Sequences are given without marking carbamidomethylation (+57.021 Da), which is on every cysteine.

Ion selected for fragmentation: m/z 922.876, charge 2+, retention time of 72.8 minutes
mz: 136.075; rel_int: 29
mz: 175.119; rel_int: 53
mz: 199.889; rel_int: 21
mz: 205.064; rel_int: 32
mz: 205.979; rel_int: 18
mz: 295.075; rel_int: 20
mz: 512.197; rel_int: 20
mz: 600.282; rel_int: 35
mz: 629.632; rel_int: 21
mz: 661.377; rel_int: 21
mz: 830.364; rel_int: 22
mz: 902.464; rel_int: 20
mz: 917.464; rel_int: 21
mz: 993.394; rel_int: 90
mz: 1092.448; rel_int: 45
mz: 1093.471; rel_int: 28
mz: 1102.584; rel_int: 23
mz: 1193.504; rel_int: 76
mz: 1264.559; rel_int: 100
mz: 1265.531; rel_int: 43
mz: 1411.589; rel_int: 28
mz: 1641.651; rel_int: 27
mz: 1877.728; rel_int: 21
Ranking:
- GM[Oxidation]DNFATVYDDFYDR (99%)
PTMs: oxidation on M2
Elemental formula: C81H109N19O29S
Bond coverage: 8 of 14
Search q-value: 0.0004
Measured neutral mass: 1843.737 Da
Annotation:
  136.08 imm. Y
  175.12 y1
  205.06 b2
  600.28 y4
  993.39 y7
  1092.45 y8
  1193.50 y9
  1264.56 y10
  1411.59 y11

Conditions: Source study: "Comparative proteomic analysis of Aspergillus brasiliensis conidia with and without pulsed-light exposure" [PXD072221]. Biological source: Aspergillus brasiliensis CBS 101740. Sample details: strain: CBS 101740; material: conidia; treatment: pulsed light; dose: 1.24 J/cm2. Digestion protease: trypsin. The peptides were measured on Q Exactive HF.